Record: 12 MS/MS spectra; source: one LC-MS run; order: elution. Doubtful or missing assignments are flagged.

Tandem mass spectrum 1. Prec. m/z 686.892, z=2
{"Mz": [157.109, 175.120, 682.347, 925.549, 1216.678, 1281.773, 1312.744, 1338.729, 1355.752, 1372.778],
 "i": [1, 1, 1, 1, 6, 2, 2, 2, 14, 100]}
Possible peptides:
* RH[Carbamidomethyl]VIKPHIC[Carbamidomethyl]R, unlikely
* RHVIK[Carbamidomethyl]PHIC[Carbamidomethyl]R, unlikely
Too few site-determining ions to place the modification firmly.
Peaks accounted for for the first candidate: 157.109 y1-H2O, 175.120 y1, 682.347 y5, 925.549 b7, 1216.678 y9, 1372.778 prec

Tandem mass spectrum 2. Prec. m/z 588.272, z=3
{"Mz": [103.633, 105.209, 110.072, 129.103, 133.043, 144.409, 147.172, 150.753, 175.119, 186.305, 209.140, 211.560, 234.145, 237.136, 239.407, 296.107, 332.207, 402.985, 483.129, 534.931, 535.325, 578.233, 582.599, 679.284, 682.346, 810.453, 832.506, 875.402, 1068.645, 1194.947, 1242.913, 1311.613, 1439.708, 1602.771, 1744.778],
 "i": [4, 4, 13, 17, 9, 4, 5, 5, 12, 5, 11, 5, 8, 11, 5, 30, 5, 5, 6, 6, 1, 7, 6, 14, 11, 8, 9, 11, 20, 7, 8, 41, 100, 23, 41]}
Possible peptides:
* C[Carbamidomethyl]YKLEH[Carbamidomethyl]PVTGC[Carbamidomethyl]GER, possible
* C[Carbamidomethyl]YKLE[Carbamidomethyl]HPVTGC[Carbamidomethyl]GER, unlikely
* C[Carbamidomethyl]YK[Carbamidomethyl]LEHPVTGC[Carbamidomethyl]GER, unlikely
Too few site-determining ions to place the modification firmly.
Peaks accounted for for the first candidate: 110.072 immonium H, 133.043 a1, 175.119 y1, 296.107 a2, 534.931 y13(3+), 578.233 y5, 582.599 prec-NH3(3+), 679.284 y6, 875.402 y8, 1311.613 y11, 1439.708 y12, 1602.771 y13

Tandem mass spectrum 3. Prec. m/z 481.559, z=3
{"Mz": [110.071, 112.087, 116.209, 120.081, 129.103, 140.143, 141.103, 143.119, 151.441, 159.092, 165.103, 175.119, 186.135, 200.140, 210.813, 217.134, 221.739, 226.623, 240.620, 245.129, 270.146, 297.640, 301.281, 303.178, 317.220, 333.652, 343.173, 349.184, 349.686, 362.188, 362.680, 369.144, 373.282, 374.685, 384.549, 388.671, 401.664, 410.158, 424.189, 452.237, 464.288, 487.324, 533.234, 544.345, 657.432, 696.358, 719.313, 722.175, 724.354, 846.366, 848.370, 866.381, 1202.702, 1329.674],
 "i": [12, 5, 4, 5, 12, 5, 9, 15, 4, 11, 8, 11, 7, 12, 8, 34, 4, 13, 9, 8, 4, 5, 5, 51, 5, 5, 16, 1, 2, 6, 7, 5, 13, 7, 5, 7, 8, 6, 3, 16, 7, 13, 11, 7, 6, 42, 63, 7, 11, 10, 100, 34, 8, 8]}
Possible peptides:
* [Carbamidomethyl]-REHPFWDDQR, possible
* RE[Carbamidomethyl]HPFWDDQR, unlikely
Too few site-determining ions to place the modification firmly.
Peaks accounted for for the first candidate: 110.071 immonium H, 112.087 immonium R-NH3, 120.081 immonium F, 159.092 immonium W, 175.119 y1, 186.135 a1, 217.134 int. PF-CO, 240.620 b3(2+), 245.129 int. PF, 303.178 y2, 343.173 b2, 362.680 b5(2+), 452.237 a3, 533.234 y4, 696.358 a5, 719.313 y5, 724.354 b5, 848.370 y6-H2O, 866.381 y6

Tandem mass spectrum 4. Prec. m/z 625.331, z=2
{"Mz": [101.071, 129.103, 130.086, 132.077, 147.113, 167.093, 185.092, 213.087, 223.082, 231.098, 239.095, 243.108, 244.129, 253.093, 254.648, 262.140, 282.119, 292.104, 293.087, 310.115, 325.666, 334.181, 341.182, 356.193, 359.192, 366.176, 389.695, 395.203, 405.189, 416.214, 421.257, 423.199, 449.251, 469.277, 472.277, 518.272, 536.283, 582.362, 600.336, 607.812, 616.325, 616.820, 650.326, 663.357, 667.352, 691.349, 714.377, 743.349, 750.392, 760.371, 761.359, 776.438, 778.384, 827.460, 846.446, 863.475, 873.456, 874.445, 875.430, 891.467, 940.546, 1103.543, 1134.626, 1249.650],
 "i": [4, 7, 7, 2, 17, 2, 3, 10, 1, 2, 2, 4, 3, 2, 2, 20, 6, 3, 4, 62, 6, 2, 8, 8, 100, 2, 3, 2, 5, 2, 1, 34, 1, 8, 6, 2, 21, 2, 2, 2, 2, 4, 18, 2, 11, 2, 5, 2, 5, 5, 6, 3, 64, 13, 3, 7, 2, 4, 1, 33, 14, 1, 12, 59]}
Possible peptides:
* DH[Carbamidomethyl]LINQIPDK, possible
* D[Carbamidomethyl]HLINQIPDK, unlikely
* [Carbamidomethyl]-DHLINQIPDK, unlikely
Too few site-determining ions to place the modification firmly.
Peaks accounted for for the first candidate: 101.071 immonium Q, 129.103 y1-H2O, 130.086 y1-NH3, 147.113 y1, 185.092 int. PD-CO, 213.087 int. PD, 243.108 int. NQ, 244.129 y2-H2O, 262.140 y2, 282.119 a2, 292.104 b2-H2O, 310.115 b2, 325.666 b5(2+), 341.182 y3-H2O, 356.193 int. INQ, 359.192 y3, 389.695 b6(2+), 395.203 a3, 405.189 b3-H2O, 421.257 int. H[Carbamidomethyl]LI, 423.199 b3, 469.277 int. LINQ, 472.277 y4, 518.272 b4-H2O, 536.283 b4, 600.336 y5, 616.325 prec-H2O(2+), 616.820 prec-NH3(2+), 650.326 b5, 714.377 y6, 750.392 a6, 760.371 b6-H2O, 761.359 b6-NH3, 778.384 b6, 827.460 y7, 863.475 a7, 873.456 b7-H2O, 874.445 b7-NH3, 891.467 b7, 940.546 y8, 1103.543 b9, 1134.626 y9, 1249.650 prec

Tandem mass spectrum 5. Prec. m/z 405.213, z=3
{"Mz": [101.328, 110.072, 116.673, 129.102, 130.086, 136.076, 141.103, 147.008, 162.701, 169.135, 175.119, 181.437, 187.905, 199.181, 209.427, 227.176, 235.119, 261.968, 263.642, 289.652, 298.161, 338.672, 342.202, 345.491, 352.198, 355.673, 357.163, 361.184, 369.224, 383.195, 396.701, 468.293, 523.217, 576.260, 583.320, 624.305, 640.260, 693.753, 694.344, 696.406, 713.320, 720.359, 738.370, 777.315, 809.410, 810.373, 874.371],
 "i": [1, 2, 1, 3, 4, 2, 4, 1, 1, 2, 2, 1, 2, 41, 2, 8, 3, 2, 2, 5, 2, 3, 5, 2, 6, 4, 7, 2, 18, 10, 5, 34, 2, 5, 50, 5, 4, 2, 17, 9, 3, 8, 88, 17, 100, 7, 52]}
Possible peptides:
* IIIPHM[Oxidation]C[Carbamidomethyl]WK, possible
* IIIPHMC[Carbamidomethyl]W[Oxidation]K, unlikely
Too few site-determining ions to place the modification firmly.
Peaks accounted for for the first candidate: 110.072 immonium H, 129.102 y1-H2O, 130.086 y1-NH3, 199.181 a2, 227.176 b2, 352.198 b6-H2O(2+), 576.260 y4-CH4SO, 640.260 y4, 713.320 y5-CH4SO, 777.315 y5, 810.373 y6-CH4SO, 874.371 y6

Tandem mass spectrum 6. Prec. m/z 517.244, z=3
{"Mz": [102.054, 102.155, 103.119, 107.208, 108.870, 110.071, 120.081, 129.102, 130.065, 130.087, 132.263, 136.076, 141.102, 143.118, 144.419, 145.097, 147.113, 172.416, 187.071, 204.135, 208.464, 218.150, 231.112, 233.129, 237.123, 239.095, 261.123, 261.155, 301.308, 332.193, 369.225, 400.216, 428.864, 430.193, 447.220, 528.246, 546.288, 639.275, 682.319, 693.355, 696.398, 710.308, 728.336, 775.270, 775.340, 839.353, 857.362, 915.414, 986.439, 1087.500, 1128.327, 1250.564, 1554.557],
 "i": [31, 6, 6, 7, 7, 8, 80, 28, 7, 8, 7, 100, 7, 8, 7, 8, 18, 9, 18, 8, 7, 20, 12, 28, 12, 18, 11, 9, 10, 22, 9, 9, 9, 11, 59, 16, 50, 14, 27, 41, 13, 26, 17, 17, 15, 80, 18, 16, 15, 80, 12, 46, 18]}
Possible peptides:
* EGLYTAAEFVDNAK, carrying a sodium ion in place of a proton (+21.982 Da) at an undetermined site, probable
Peaks accounted for: 102.054 a1, 120.081 immonium F, 129.102 y1-H2O, 130.087 y1-NH3, 136.076 immonium Y, 147.113 y1, 187.071 b2, 218.150 y2, 332.193 y3, 430.193 y4-NH3, 447.220 y4, 546.288 y5, 693.355 y6, 839.353 b8-H2O, 857.362 b8, 915.414 y8, 1087.500 y10, 1250.564 y11

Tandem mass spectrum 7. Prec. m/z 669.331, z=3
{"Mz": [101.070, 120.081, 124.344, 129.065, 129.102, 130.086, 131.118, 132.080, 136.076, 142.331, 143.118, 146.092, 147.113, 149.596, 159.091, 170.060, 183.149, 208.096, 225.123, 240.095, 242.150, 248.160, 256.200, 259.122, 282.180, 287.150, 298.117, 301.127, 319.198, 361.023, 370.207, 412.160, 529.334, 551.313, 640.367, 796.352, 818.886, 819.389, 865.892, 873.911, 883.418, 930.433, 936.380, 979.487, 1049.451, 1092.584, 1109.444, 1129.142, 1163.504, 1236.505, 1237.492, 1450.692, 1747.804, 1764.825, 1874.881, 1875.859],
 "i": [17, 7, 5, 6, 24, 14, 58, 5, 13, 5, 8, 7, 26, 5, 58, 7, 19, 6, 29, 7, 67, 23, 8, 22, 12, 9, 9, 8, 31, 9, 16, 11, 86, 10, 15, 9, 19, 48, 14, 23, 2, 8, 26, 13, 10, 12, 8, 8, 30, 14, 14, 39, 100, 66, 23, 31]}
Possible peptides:
* LQQWNEDLNWQPIATK with a sodium ion in place of a proton (+21.982 Da) (unlocalised), probable
Peaks accounted for: 101.070 immonium Q, 129.102 y1-H2O, 130.086 y1-NH3, 147.113 y1, 159.091 immonium W, 225.123 b2-NH3, 242.150 b2, 248.160 y2, 282.180 int. PIA, 301.127 int. WN, 319.198 y3, 370.207 b3, 529.334 y5, 640.367 y6-NH3, 818.886 y13(2+), 873.911 y14-H2O(2+), 936.380 b7, 1163.504 b9, 1450.692 y12, 1747.804 y14-NH3, 1764.825 y14, 1874.881 y15-H2O, 1875.859 y15-NH3

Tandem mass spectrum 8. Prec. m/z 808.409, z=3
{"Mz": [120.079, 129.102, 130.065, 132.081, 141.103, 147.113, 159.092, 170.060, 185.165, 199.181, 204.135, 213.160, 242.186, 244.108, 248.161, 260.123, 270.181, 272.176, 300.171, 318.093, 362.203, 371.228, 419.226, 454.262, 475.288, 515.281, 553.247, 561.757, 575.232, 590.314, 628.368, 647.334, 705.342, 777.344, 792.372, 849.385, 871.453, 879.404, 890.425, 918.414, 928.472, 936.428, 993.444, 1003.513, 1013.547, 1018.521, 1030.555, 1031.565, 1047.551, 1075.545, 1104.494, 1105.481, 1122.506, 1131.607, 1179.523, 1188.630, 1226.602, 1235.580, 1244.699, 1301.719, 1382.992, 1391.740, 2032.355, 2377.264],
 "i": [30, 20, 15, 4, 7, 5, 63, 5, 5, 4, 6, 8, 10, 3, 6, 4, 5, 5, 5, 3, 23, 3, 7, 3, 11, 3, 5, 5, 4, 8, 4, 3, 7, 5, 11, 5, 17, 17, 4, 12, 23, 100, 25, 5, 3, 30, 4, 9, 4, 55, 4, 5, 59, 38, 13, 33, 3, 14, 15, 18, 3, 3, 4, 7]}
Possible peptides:
* KITD[Carbamidomethyl]LGADGFIIWGSSDDINTK, likely
Peaks accounted for: 120.079 immonium F, 129.102 y1-H2O, 147.113 y1, 159.092 immonium W, 242.186 b2, 244.108 int. WG, 248.161 y2, 272.176 int. IW-CO, 300.171 int. IW, 318.093 int. SDD, 362.203 y3, 475.288 y4, 515.281 b4, 553.247 y10-NH3(2+), 561.757 y10(2+), 590.314 y5, 628.368 b5, 705.342 y6, 792.372 y7, 871.453 b8, 879.404 y8, 918.414 y9-H2O, 928.472 b9, 936.428 y9, 1047.551 a10, 1075.545 b10, 1104.494 y10-H2O, 1105.481 y10-NH3, 1122.506 y10, 1188.630 b11, 1235.580 y11, 1301.719 b12

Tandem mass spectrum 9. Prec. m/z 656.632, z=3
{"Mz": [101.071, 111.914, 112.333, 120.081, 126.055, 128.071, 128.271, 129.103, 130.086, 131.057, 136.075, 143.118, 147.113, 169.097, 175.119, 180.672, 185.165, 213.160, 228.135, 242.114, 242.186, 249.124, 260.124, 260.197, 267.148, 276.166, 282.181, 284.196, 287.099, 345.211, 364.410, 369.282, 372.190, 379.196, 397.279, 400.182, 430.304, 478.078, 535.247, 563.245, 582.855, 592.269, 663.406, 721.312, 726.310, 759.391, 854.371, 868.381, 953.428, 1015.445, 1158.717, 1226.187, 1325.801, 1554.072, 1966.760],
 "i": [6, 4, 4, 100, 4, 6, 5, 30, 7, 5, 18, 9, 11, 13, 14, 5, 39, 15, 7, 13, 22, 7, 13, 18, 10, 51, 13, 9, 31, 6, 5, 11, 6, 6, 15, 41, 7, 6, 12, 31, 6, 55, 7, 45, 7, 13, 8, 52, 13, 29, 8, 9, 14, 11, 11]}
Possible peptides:
* [Carbamidomethyl]-NDIYYQVFFEGGSDTR, possible
* ND[Carbamidomethyl]IYYQVFFEGGSDTR, unlikely
Too few site-determining ions to place the modification firmly.
Peaks accounted for for the first candidate: 101.071 immonium Q, 120.081 immonium F, 136.075 immonium Y, 175.119 y1, 228.135 int. QV, 276.166 y2, 287.099 b2, 372.190 a3, 400.182 b3, 535.247 y5, 563.245 b4, 592.269 y6, 721.312 y7, 726.310 b5, 854.371 b6, 868.381 y8, 953.428 b7, 1015.445 y9

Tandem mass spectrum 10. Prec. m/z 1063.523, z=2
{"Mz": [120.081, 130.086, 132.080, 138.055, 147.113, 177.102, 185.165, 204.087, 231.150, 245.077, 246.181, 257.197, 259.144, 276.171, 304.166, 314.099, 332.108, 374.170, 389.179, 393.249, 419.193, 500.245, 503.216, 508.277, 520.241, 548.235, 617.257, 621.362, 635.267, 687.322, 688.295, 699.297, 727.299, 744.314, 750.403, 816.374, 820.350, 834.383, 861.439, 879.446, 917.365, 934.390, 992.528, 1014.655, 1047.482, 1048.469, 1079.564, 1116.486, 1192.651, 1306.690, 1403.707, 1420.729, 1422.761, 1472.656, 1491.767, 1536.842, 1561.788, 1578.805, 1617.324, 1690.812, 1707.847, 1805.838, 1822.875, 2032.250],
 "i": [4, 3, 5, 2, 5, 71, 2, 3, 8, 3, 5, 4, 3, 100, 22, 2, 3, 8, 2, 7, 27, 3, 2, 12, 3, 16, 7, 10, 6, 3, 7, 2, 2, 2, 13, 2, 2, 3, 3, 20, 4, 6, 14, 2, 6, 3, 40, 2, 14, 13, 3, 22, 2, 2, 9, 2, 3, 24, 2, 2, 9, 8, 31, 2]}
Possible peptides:
* [Carbamidomethyl]-FVDESANNLSIEELDFVK, possible
Peaks accounted for: 120.081 immonium F, 130.086 y1-NH3, 147.113 y1, 177.102 a1, 245.077 int. DE, 246.181 y2, 276.171 a2, 304.166 b2, 314.099 int. DES-H2O, 332.108 int. DES, 393.249 y3, 419.193 b3, 508.277 y4, 520.241 a4, 548.235 b4, 617.257 b5-H2O, 621.362 y5, 635.267 b5, 688.295 b6-H2O, 750.403 y6, 820.350 b7, 861.439 y7-H2O, 879.446 y7, 917.365 b8-NH3, 934.390 b8, 992.528 y8, 1047.482 b9, 1079.564 y9, 1192.651 y10, 1306.690 y11, 1403.707 y12-NH3, 1420.729 y12, 1491.767 y13, 1561.788 y14-NH3, 1578.805 y14, 1690.812 y15-NH3, 1707.847 y15, 1805.838 y16-NH3, 1822.875 y16

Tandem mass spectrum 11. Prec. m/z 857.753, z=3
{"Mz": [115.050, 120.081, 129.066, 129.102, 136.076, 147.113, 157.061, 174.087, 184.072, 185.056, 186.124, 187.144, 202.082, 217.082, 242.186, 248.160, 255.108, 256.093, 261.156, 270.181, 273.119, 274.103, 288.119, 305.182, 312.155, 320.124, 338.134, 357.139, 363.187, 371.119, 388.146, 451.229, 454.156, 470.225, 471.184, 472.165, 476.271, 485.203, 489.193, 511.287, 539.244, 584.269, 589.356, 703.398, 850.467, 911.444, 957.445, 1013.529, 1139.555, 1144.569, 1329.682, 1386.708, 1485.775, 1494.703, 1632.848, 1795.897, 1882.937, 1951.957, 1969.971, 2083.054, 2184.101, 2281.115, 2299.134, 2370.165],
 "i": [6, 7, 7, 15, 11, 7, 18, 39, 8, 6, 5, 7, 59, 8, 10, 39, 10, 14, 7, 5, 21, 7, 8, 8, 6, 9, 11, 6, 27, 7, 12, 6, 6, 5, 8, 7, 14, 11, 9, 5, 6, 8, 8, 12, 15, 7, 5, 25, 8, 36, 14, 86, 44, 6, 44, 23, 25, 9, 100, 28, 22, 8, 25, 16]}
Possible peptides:
* NSADTISSYFVGK[Carbamidomethyl]MYFNLIDTK, likely
Peaks accounted for: 120.081 immonium F, 129.102 y1-H2O, 136.076 immonium Y, 147.113 y1, 174.087 a2, 184.072 b2-H2O, 185.056 b2-NH3, 202.082 b2, 217.082 int. DT, 248.160 y2, 255.108 b3-H2O, 256.093 b3-NH3, 273.119 b3, 274.103 int. SAD, 288.119 int. ADT, 320.124 int. SSY-H2O, 338.134 int. SSY, 363.187 y3, 371.119 b4-NH3, 388.146 b4, 471.184 b5-H2O, 472.165 b5-NH3, 476.271 y4, 485.203 int. SSYF, 489.193 b5, 584.269 b6-H2O, 589.356 y5, 703.398 y6, 850.467 y7, 1013.529 y8, 1144.569 y9, 1329.682 y10, 1386.708 y11, 1485.775 y12, 1632.848 y13, 1795.897 y14, 1882.937 y15, 1951.957 y16-H2O, 1969.971 y16, 2083.054 y17, 2184.101 y18, 2281.115 y19-H2O, 2299.134 y19, 2370.165 y20

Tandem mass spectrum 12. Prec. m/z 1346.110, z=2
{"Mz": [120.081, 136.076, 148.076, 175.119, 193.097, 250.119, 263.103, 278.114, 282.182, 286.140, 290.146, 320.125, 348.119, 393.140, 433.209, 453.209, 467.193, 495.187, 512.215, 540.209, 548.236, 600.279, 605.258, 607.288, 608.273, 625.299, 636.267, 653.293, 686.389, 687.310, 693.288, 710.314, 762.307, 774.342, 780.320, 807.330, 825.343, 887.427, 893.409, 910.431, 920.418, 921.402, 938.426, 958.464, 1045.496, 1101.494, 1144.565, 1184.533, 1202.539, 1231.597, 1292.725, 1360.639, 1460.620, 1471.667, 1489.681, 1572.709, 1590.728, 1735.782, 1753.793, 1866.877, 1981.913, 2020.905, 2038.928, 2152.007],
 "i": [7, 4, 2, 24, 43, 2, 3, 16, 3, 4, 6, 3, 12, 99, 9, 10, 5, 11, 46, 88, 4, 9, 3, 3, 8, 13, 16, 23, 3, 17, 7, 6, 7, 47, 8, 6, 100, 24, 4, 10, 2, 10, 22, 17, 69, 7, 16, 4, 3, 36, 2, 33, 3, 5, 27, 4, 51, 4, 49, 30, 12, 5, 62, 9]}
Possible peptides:
* [Carbamidomethyl]-YGDFLGDIYTEESVSALSSFYDR, likely
Peaks accounted for: 120.081 immonium F, 136.076 immonium Y, 175.119 y1, 193.097 a1, 250.119 a2, 263.103 int. DF, 278.114 b2, 286.140 int. LGD, 290.146 y2, 320.125 int. GDF, 393.140 b3, 433.209 int. GDFL, 453.209 y3, 512.215 a4, 540.209 b4, 600.279 y4, 625.299 a5, 653.293 b5, 687.310 y5, 710.314 b6, 774.342 y6, 807.330 b7-H2O, 825.343 b7, 887.427 y7, 910.431 a8, 920.418 b8-H2O, 938.426 b8, 958.464 y8, 1045.496 y9, 1101.494 b9, 1144.565 y10, 1184.533 b10-H2O, 1202.539 b10, 1231.597 y11, 1360.639 y12, 1460.620 b12, 1471.667 y13-H2O, 1489.681 y13, 1572.709 y14-H2O, 1590.728 y14, 1735.782 y15-H2O, 1753.793 y15, 1866.877 y16, 1981.913 y17, 2020.905 y18-H2O, 2038.928 y18, 2152.007 y19

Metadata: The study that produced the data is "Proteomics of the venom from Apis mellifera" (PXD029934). Sampled organism(s): Apis mellifera. Proteo-transcriptomic and comparative genomic study of the origin of bee venom genes across hymenopteran genomes. This dataset holds a single shotgun proteomics run of crude honeybee venom used to validate transcriptome-predicted venom proteins. Crude venom squeezed from glands and reservoirs into water; reduced, alkylated, trypsin-digested, desalted on C18; nano-LC on Acclaim PepMap C18 (123 min gradient) with Q Exactive HF-X, label-free data-dependent acquisition. The sample: material: crude venom. The digestion used trypsin. The experiment used Q Exactive HF-X as its mass spectrometer.